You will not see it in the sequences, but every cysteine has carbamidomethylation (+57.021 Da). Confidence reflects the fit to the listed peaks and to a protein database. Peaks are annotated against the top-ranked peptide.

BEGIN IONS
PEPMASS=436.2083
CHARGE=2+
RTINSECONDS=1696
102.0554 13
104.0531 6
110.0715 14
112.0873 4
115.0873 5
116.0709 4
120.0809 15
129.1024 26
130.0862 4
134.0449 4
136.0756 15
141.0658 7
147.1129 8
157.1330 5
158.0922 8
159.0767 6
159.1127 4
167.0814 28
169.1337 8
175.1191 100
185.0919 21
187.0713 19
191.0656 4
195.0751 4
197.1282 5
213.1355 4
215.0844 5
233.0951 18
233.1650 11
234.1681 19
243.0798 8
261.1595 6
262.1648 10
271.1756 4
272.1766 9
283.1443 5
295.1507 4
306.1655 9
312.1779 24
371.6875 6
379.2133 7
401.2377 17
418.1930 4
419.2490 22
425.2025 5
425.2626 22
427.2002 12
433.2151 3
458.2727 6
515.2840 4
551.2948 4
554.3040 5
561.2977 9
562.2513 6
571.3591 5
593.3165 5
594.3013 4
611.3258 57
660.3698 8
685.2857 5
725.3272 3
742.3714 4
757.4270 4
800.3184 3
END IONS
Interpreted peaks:
ion	m/z
y1	175.12
y2	312.18
y3	425.26
y4	554.30
y5	611.33
y5^2	306.17
y6	742.37
y6^2	371.69
y1-NH3	158.09
y2-NH3	295.15
y5-H2O	593.32
y5-NH3	594.30
b2-H2O	243.08
a1	102.06
a2	233.10
parent-H2O^2	427.20
int GE-CO	159.08
int GE	187.07
imm M	104.05
imm H	110.07
imm R-NH3	112.09
ID: EMGEIHR
Match confidence: 99%
Modifications: none | Calculated monoisotopic mass: 870.4018 Da | Precursor error: +0.3 ppm | Explained intensity: 49% | Backbone bonds with an ion: 6 of 6 | Precursor neutral mass: 870.402 Da | Stretches of unproven order: none

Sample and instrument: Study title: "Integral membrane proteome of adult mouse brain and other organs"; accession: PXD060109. In terms of species, the sample is from Mus musculus. The digestion used trypsin.